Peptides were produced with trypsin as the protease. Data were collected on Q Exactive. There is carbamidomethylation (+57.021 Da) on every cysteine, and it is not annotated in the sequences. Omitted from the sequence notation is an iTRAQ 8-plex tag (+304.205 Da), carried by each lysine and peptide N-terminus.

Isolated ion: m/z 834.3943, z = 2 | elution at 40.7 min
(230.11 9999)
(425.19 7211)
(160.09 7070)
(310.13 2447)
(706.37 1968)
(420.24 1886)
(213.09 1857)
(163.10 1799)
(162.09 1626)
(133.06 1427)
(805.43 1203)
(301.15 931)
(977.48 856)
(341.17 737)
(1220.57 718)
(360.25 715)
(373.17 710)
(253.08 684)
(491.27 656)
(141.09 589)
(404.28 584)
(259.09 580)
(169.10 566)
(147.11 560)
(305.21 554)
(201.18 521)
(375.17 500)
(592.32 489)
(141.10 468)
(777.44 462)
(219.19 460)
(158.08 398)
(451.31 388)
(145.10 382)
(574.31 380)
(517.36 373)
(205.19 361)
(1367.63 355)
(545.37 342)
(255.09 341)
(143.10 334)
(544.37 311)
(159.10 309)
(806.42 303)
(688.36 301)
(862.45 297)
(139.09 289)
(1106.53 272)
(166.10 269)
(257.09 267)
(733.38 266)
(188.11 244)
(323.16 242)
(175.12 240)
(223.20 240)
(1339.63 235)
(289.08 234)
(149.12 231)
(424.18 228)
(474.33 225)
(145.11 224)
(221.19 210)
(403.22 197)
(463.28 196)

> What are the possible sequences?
{"DATNVGDEGGFAPN": "99%"}

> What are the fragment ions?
{"y1": 133.06, "y2-NH3": 213.09, "y2": 230.11, "y3": 301.15, "b1": 420.24, "a2": 463.28, "b2": 491.27, "b3-H2O": 574.31, "b3": 592.32, "b4-H2O": 688.36, "b4": 706.37, "a5": 777.44, "b5": 805.43, "b6": 862.45, "b7": 977.48, "b8": 1106.53, "b10": 1220.57, "b11": 1367.63}

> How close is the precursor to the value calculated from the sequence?
Computed m/z 834.3944, giving -0.1 ppm error.

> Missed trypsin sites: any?
There are none.

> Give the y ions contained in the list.
y1, y2 and y3.

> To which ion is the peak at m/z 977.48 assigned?
Ion: b7. m/z: 977.48. Corresponds to the first 7 residues (DATNVGD), charge 1+.